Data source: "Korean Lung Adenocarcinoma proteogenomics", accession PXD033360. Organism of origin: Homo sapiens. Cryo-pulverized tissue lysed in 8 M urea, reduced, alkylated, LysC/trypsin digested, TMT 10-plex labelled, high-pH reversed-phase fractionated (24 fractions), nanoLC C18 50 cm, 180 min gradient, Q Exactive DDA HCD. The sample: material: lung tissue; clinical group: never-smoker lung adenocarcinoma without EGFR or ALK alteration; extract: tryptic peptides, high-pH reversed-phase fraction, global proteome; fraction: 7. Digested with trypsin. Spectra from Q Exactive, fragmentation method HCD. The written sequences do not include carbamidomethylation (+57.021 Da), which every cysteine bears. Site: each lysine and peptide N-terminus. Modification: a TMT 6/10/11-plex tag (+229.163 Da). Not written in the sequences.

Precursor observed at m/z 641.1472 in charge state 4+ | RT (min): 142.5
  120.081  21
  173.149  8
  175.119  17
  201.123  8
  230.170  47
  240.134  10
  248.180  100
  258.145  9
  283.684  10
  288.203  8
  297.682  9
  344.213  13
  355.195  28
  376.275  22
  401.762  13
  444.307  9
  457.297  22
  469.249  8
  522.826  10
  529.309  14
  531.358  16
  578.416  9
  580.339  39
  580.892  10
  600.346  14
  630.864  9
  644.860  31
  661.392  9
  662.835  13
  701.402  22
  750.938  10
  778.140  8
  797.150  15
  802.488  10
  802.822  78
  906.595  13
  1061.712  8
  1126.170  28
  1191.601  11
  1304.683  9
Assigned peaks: 376.275 is y1 | 1061.712 is y5 | 531.358 is y5(2+) | 580.892 is y6(2+) | 401.762 is b3(2+) | 522.826 is b5(2+) | 580.339 is b6(2+) | 644.860 is b7(2+) | 701.402 is b8(2+) | 750.938 is b9(2+) | 230.170 is cleaved tag
Possible sequences:
* SKQLEDELVSLQKK	99%
Modifications: only the fixed ones; Formula: C103[13C]16H205N23[15N]4O33; Precursor mass error: -0.6 ppm; Intensity explained: 30%; Source protein: Tropomyosin alpha-1 chain (TPM1, P09493)